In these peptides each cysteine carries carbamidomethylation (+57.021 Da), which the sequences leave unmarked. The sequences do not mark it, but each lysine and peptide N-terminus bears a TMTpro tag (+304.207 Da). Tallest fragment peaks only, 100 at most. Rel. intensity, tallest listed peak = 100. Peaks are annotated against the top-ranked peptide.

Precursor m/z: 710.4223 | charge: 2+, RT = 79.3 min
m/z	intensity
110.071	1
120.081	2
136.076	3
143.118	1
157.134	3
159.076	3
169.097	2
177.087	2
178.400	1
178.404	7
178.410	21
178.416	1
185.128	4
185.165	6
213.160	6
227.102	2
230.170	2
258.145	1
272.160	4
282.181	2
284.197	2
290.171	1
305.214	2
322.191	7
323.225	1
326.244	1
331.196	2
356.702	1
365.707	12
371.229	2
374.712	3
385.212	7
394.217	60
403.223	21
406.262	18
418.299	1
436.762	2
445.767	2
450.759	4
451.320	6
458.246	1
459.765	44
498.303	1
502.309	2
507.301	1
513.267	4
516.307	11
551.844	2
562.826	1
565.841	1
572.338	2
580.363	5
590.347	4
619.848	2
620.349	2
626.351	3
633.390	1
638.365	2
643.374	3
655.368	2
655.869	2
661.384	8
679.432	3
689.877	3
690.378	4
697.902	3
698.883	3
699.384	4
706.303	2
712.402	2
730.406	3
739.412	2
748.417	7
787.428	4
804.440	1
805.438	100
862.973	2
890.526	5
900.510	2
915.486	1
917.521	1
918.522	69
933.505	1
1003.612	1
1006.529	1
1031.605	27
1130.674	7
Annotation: 177.09 (y2); 290.17 (y3); 917.52 (y10); 406.26 (b1); 590.35 (b3); 661.38 (b4); 748.42 (b5); 805.44 (b6); 918.52 (b7); 1031.61 (b8); 1130.67 (b9); 159.08 (y2-H2O); 272.16 (y3-H2O); 371.23 (y4-H2O); 572.34 (b3-H2O); 643.37 (b4-H2O); 730.41 (b5-H2O); 787.43 (b6-H2O); 900.51 (b7-H2O); 633.39 (a4); 890.53 (a7); 1003.61 (a8); 157.13 (LA-CO internal); 185.13 (LA internal); 185.17 (LV-CO internal); 213.16 (LV internal); 258.15 (SGL internal); 284.20 (GLL internal); 326.24 (LLV internal); 513.27 (PSASGL internal); 305.21 (cleaved tag)
Possible sequences: {"TPSASGLLVLAS": "firm, 99%"}
PTMs: only the fixed ones
Formula: C57[13C]7H111N13[15N]2O20
Error: -0.3 ppm
Explained intensity: 51%
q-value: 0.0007
Protein match: Dynein axonemal assembly factor 5 (DNAAF5, Q86Y56)
Order not fixed by the main ion series: A11-S12

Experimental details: Sample from Homo sapiens. Sample details: strain: HCT116; material: cell lysate; extract: soluble fraction after 48-58 °C heat gradient; multiplexed treatments: water control, O-acetyl-ADP-ribose, ADP-ribose, nicotinamide, NAD, AMP (1 mM each). The protease used was trypsin. The instrument was Orbitrap Fusion Lumos, and the fragmentation method was HCD.